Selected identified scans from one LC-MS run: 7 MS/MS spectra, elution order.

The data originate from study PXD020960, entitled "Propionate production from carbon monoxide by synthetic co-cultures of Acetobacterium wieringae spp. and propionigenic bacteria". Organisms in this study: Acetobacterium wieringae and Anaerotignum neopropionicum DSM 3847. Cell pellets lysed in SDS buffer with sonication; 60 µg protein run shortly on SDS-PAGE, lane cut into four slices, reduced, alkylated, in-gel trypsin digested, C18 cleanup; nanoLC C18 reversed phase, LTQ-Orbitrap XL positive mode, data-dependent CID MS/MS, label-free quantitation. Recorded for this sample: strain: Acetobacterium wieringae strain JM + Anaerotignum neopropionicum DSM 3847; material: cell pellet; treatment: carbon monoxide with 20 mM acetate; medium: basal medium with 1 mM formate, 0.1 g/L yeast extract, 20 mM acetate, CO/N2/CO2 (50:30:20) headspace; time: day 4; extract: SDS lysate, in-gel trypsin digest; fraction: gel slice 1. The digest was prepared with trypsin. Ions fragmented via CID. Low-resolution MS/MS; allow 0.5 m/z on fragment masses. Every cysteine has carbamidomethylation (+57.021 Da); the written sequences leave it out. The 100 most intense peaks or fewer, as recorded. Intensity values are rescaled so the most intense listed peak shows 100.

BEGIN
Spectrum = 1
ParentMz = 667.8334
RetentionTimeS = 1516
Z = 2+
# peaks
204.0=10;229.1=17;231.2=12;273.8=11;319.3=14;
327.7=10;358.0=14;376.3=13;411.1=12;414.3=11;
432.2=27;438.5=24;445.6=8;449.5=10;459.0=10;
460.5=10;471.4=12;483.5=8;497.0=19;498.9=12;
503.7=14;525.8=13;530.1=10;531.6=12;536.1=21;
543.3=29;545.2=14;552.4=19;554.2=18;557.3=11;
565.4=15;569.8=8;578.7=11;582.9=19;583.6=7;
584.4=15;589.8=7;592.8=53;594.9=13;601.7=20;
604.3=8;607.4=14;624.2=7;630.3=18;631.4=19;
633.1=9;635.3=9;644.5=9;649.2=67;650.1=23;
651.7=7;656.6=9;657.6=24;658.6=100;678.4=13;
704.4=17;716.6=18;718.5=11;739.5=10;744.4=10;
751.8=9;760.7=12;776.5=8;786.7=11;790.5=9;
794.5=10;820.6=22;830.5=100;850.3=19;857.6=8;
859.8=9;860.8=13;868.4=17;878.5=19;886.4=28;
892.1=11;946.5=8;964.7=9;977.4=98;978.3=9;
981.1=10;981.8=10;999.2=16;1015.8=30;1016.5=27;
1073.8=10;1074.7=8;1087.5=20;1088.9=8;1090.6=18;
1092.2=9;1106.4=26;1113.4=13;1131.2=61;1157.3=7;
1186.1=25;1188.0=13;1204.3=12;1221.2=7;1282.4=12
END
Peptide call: LDEFGGNAVIDGK
Probability correct: 0.99
Annotated peaks:
* 204.0 = y2 +GK
* 319.3 = y3 +D
* 432.2 = y4 +I
* 830.5 = y9
* 977.4 = y10 +F
* 1106.4 = y11 +E
* 229.1 = b2 +LD
* 358.0 = b3 +E
* 1016.5 = b10
* 1131.2 = b11 +D
* 886.4 = b9-NH3
* 1113.4 = b11-H2O
* 658.6 = prec-H2O++
* 978.3 = y10 13C

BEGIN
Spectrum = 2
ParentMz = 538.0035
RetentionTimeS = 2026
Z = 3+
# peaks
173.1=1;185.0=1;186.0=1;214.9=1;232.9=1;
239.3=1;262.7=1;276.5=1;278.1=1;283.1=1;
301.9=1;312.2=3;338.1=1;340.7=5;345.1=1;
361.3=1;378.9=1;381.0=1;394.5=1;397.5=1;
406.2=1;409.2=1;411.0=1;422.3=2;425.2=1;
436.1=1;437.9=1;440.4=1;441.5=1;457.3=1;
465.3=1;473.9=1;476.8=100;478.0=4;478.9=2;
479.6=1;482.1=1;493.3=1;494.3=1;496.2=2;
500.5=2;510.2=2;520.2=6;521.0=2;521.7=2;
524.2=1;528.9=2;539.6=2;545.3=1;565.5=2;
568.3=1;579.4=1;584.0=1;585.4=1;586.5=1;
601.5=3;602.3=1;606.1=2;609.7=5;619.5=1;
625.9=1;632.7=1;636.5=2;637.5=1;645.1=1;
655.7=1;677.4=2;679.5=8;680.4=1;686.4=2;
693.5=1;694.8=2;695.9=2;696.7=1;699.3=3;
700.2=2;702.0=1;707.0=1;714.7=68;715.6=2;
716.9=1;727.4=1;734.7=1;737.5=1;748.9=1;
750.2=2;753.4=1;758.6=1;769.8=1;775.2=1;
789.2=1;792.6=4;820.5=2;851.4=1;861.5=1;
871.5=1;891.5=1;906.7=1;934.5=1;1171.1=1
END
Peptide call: IAPIQVVVIPVAQHK
Probability correct: 0.90
Annotated peaks:
* 679.5 = y6
* 792.6 = y7 +I
* 609.7 = y11++
* 714.7 = y13++ +PI
* 476.8 = y13+++
* 750.2 = y14++ +A
* 680.4 = y6 13C

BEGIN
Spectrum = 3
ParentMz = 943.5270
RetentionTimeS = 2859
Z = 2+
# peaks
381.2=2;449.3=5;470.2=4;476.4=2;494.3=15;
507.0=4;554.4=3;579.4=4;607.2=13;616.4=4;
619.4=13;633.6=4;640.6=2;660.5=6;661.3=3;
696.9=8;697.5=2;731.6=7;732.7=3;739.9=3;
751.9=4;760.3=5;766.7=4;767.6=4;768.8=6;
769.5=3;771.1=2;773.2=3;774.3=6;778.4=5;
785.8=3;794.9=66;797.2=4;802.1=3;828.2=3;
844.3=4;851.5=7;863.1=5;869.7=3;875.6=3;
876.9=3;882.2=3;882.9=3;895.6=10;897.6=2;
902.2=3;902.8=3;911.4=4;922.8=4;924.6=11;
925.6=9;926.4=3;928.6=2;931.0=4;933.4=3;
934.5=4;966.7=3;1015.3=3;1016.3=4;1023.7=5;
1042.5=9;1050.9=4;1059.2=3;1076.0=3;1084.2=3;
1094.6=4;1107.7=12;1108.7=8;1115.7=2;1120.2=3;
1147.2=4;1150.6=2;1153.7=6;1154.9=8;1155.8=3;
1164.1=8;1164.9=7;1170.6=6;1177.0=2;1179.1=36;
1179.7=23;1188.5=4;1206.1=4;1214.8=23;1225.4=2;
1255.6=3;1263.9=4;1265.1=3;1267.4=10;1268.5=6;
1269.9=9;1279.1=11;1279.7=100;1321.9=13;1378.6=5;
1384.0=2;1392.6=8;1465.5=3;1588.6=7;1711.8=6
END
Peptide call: ALLPVIPSEAEFPYAIR
Probability correct: 0.99
Annotated peaks:
* 619.4 = y5
* 895.6 = y7 +EF
* 1279.7 = y11
* 1392.6 = y12 +I
* 696.9 = y12++
* 1588.6 = y14 +PV
* 794.9 = y14++
* 494.3 = b5
* 607.2 = b6 +I
* 1267.4 = b12
* 1711.8 = b16
* 579.4 = a6
* 1268.5 = b12 13C

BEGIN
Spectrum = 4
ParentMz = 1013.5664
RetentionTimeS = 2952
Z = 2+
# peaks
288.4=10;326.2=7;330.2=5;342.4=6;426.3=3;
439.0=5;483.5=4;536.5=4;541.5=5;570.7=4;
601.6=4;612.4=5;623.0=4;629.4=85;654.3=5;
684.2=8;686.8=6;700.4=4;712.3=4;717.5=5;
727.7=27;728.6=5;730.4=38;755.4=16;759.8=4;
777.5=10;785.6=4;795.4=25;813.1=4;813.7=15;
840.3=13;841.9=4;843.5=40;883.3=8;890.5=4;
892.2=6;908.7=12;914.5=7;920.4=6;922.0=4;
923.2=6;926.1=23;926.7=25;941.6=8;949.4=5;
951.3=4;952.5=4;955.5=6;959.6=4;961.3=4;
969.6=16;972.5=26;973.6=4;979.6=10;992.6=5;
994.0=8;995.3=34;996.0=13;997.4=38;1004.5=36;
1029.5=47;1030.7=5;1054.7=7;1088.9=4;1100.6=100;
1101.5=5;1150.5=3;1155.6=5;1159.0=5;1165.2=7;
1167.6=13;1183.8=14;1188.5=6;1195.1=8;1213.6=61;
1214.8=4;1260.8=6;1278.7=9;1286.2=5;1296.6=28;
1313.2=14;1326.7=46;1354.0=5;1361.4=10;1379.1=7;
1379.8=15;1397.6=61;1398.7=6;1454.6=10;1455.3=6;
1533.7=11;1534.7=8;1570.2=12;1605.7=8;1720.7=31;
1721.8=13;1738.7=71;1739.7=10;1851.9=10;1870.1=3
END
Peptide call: ELTLDKLLAGELTPEDLR
Probability correct: 0.90
Annotated peaks:
* 288.4 = y2 +LR
* 629.4 = y5 +PED
* 730.4 = y6 +T
* 843.5 = y7 +L
* 972.5 = y8 +E
* 1029.5 = y9 +G
* 1100.6 = y10 +A
* 1213.6 = y11 +L
* 1326.7 = y12 +L
* 1454.6 = y13 +K
* 1570.2 = y14 +D
* 700.4 = b6
* 813.7 = b7 +L
* 926.7 = b8 +L
* 997.4 = b9 +A
* 1054.7 = b10 +G
* 1183.8 = b11 +E
* 1296.6 = b12 +L
* 1397.6 = b13 +T
* 1738.7 = b16 +PED
* 1851.9 = b17 +L
* 612.4 = y5-NH3
* 712.3 = y6-H2O
* 955.5 = y8-NH3
* 326.2 = b3-H2O
* 795.4 = b7-H2O
* 908.7 = b8-H2O
* 979.6 = b9-H2O
* 1278.7 = b12-H2O
* 1379.8 = b13-H2O
* 969.6 = a9
* 1155.6 = a11
* 1004.5 = prec-H2O++
* 973.6 = y8 13C
* 1030.7 = y9 13C
* 1101.5 = y10 13C
* 1214.8 = y11 13C
* 1398.7 = b13 13C
* 1739.7 = b16 13C

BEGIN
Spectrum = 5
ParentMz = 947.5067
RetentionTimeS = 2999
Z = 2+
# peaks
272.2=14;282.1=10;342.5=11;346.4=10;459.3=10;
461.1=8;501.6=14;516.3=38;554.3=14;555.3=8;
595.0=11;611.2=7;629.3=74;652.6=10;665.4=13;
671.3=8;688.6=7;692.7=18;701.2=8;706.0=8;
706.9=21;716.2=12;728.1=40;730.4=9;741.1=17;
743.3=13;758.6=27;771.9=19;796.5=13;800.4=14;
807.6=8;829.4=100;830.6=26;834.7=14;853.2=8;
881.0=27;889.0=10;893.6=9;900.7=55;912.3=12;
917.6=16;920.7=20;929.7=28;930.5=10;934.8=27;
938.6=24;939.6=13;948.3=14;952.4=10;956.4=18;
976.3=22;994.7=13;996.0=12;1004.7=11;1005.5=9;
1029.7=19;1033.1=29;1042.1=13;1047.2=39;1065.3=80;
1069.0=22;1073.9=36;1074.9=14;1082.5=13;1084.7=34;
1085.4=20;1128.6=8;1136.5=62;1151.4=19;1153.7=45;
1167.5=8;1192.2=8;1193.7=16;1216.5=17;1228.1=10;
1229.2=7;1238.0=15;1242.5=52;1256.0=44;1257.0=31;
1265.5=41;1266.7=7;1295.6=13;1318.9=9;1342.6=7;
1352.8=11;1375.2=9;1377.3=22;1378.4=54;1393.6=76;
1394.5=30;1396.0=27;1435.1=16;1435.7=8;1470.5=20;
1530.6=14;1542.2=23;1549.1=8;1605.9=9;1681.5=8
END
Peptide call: FYIIDGTAIAAEIGLGNR
Probability correct: 0.99
Annotated peaks:
* 459.3 = y4
* 516.3 = y5 +G
* 629.3 = y6 +I
* 829.4 = y8 +AE
* 900.7 = y9 +A
* 1084.7 = y11 +AI
* 1242.5 = y13 +GT
* 1065.3 = b10
* 1136.5 = b11 +A
* 1265.5 = b12 +E
* 1378.4 = b13 +I
* 1435.7 = b14 +G
* 1605.9 = b16 +LG
* 611.2 = y6-H2O
* 1167.5 = y12-H2O
* 976.3 = b9-H2O
* 1530.6 = b15-H2O
* 853.2 = a8
* 938.6 = prec-H2O++
* 830.6 = y8 13C
* 1266.7 = b12 13C

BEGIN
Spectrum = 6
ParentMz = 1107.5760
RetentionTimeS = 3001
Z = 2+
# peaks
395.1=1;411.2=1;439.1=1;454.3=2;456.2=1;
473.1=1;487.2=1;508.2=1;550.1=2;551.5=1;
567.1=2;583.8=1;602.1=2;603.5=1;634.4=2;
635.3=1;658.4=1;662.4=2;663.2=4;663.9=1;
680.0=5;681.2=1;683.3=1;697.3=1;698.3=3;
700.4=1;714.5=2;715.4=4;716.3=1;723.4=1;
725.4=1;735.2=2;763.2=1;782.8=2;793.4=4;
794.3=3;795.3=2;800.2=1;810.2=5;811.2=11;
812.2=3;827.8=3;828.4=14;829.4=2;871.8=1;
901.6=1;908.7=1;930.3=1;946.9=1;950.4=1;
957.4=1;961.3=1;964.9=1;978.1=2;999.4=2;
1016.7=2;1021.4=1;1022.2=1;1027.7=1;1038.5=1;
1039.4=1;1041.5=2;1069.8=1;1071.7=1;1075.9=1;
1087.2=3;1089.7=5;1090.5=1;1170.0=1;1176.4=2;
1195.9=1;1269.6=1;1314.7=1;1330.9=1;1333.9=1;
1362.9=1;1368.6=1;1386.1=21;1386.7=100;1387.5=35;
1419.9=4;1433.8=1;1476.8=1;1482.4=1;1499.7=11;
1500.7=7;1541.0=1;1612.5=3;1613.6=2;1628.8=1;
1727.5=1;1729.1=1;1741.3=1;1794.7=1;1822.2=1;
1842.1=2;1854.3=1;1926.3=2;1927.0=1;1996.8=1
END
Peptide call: MQLNDLLPLCDDEALLAAAK
Probability correct: 0.90
Annotated peaks:
* 1176.4 = y11
* 1386.7 = y13 +PL
* 1499.7 = y14 +L
* 978.1 = y18++
* 602.1 = b5
* 715.4 = b6 +L
* 828.4 = b7 +L
* 999.4 = y10-NH3
* 698.3 = b6-NH3
* 810.2 = b7-H2O
* 811.2 = b7-NH3
* 716.3 = b6 13C
* 812.2 = b7-NH3 13C
* 829.4 = b7 13C
* 1387.5 = y13 13C
* 1500.7 = y14 13C

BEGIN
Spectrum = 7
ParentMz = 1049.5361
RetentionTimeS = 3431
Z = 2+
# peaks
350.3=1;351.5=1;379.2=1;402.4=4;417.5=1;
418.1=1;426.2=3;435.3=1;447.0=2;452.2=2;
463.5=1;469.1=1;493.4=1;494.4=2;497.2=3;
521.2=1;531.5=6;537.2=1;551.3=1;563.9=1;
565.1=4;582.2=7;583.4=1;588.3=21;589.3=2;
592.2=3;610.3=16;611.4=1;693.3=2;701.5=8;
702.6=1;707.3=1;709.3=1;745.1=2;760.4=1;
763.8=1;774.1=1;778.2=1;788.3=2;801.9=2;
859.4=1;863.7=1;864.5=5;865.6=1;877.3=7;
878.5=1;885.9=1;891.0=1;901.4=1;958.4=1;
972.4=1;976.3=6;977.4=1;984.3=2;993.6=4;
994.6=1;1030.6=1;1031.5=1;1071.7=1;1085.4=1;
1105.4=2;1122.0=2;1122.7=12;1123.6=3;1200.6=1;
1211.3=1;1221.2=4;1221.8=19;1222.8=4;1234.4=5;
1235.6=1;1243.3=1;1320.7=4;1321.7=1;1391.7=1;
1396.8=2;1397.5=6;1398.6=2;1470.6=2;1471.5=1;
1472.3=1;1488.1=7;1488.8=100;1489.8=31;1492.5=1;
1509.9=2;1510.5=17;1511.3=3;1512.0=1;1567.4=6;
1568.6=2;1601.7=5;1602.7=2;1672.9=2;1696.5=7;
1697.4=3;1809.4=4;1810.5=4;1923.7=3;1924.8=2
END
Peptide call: FYDALPAVVEEYLGEINR
Probability correct: 0.99
Annotated peaks:
* 588.3 = y5
* 701.5 = y6 +L
* 864.5 = y7 +Y
* 993.6 = y8 +E
* 1122.7 = y9 +E
* 1221.8 = y10 +V
* 1320.7 = y11 +V
* 1488.8 = y13 +PA
* 745.1 = y13++
* 1601.7 = y14 +L
* 426.2 = b3 +FYD
* 497.2 = b4 +A
* 610.3 = b5 +L
* 877.3 = b8 +PAV
* 1234.4 = b11 +VEE
* 1397.5 = b12 +Y
* 1510.5 = b13 +L
* 1923.7 = b17
* 592.2 = b5-H2O
* 582.2 = a5
* 589.3 = y5 13C
* 611.4 = b5 13C
* 702.6 = y6 13C
* 865.6 = y7 13C
* 878.5 = b8 13C
* 994.6 = y8 13C
* 1123.6 = y9 13C
* 1222.8 = y10 13C
* 1235.6 = b11 13C
* 1321.7 = y11 13C
* 1398.6 = b12 13C
* 1489.8 = y13 13C
* 1511.3 = b13 13C
* 1602.7 = y14 13C
* 1924.8 = b17 13C